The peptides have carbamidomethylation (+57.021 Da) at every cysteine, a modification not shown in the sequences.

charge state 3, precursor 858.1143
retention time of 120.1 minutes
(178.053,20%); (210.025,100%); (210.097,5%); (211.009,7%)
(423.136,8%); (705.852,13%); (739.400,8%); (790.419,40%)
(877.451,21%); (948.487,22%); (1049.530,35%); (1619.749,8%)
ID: IADLSHLKEMGSQITASPGSVGFAR (uncertain)
Marked peaks:
790.419  y8
1049.530  y11
948.487  y10
877.451  y9
705.852  b13^2

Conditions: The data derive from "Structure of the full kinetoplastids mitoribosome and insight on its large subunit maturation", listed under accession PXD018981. The study's record names Leishmania tarentolae and Trypanosoma cruzi cruzi. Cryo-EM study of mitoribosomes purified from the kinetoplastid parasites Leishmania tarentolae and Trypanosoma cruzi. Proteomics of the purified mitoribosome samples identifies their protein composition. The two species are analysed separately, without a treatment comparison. Peptides were generated by digestion with trypsin. Instrument of acquisition: Q Exactive.